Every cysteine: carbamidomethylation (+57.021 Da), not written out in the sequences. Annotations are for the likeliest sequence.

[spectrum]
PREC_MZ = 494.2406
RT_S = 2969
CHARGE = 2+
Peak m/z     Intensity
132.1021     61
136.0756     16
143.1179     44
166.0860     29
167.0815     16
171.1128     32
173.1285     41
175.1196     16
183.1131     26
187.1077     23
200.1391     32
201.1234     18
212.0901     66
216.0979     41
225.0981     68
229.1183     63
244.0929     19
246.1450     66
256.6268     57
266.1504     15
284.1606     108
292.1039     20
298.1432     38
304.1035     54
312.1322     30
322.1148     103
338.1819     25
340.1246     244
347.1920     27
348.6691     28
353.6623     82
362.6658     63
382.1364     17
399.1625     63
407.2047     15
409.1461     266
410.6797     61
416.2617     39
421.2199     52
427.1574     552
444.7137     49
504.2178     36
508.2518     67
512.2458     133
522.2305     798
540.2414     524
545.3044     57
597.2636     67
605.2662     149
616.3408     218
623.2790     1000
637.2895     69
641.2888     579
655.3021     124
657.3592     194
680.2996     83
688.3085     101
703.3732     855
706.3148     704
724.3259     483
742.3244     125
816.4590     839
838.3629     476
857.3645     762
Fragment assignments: 132.1021 (y(1) +I), 246.1450 (y(2) +N), 347.1920 (y(3) +T), 340.1246 (b(3) +DSH), 427.1574 (b(4) +S), 540.2414 (b(5) +L), 641.2888 (b(6) +T), 229.1183 (y(2)-17), 322.1148 (b(3)-18), 409.1461 (b(4)-18), 522.2305 (b(5)-18), 623.2790 (b(6)-18), 724.3259 (b(7)-18), 362.6658 (b(7)-18^2), 838.3629 (b(8)-18), 312.1322 (a(3)), 399.1625 (a(4)), 512.2458 (a(5)), 173.1285 (SL-28 internal), 183.1131 (SL-18 internal), 201.1234 (SL internal), 216.0979 (TN internal), 225.0981 (SH internal), 338.1819 (HSL internal)
Proposed peptide: DSHSLTTNI
How sure: almost certain, 99%
Modified residues: none
Calculated monoisotopic mass: 986.4669 Da
Precursor mass error: -0.2 ppm
Bonds covered: 6 of 8
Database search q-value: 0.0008
Protein's organism: Homo sapiens
Termini: one end was not made by the enzyme
Order not fixed by the main ion series: D1-H3

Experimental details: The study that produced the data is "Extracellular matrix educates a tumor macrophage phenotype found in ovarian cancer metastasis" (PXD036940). The sample is from Homo sapiens. Decellularized tissue sections; ECM enriched, solubilized in 8 M urea, reduced, alkylated, Lys-C and trypsin digested; label-free nanoUPLC-MS/MS (Orbitrap), Mascot search. Protein cleavage by trypsin. Mass spectrometer: Q Exactive.